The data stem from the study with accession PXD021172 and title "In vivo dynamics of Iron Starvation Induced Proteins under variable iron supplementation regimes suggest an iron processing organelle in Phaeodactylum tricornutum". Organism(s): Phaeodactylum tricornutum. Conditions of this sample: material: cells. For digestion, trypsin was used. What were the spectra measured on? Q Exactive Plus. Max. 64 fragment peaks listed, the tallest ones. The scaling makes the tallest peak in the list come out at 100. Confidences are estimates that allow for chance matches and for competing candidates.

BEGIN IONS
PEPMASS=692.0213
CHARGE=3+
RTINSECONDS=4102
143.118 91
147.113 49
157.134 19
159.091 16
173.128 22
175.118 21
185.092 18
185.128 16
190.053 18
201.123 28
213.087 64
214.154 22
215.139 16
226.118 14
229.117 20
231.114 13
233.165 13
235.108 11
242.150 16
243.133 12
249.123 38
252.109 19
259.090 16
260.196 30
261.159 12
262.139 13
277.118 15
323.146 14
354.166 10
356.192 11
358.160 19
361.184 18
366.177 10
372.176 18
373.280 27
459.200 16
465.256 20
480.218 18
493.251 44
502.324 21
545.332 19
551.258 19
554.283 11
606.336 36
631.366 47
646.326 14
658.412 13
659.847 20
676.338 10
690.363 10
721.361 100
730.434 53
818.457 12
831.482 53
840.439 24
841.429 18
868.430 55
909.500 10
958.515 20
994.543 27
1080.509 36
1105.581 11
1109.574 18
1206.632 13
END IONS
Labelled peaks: 147.113 = y1 +K, 260.196 = y2 +L, 373.280 = y3 +L, 502.324 = y4 +E, 631.366 = y5 +E, 730.434 = y6 +V, 831.482 = y7 +T, 994.543 = y8 +Y, 1109.574 = y9 +D, 1206.632 = y10 +P, 242.150 = b2 +(+57.02)-IA, 356.192 = b3 +N, 493.251 = b4 +H, 606.336 = b5 +I, 721.361 = b6 +D, 361.184 = b6^2+, 868.430 = b7 +F, 1080.509 = b9 +PD, 143.118 = a1, 214.154 = a2, 465.256 = a4, 840.439 = a7, 173.128 = internal-TV-CO, 185.092 = internal-PD-CO, 201.123 = internal-TV, 213.087 = internal-PD, 215.139 = internal-EL-CO, 229.117 = internal-ID, 243.133 = internal-EL, 252.109 = internal-NH, 259.090 = internal-EE, 323.146 = internal-ANH, 354.166 = internal-EEL-H2O, 358.160 = internal-VEE, 366.177 = internal-HID, 372.176 = internal-EEL, 480.218 = internal-NHID
Proposed peptides:
* (+57.02)-IANHIDFPDYTVEELLK	0.65
* IANH(+57.02)IDFPDYTVEELLK	0.05
Positional isomers that this scan does not fully resolve.
Measured neutral mass: 2073.042 Da